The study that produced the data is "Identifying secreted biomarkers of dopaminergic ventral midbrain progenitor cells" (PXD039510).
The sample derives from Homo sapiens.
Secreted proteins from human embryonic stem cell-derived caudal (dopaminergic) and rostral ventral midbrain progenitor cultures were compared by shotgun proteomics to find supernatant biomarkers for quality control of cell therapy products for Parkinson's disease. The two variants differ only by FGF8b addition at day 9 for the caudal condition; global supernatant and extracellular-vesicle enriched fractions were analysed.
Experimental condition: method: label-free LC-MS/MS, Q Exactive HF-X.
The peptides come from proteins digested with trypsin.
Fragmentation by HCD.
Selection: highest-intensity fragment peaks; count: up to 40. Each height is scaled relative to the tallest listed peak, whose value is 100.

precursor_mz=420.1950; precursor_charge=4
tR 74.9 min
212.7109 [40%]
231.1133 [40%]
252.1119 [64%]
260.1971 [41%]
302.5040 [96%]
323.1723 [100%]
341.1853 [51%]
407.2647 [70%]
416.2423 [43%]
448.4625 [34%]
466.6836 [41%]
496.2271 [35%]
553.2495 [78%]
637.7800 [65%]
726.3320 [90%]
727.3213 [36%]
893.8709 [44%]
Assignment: EGSIWNHQPC(cys)FLK
Est. probability: 40%
Runners-up: none of these (60%)
Assignments: 260.20 y(2); 407.26 y(3); 496.23 y(7)^2+; 553.25 y(8)^2+; 637.78 y(9)-NH3^2+; 726.33 y(5)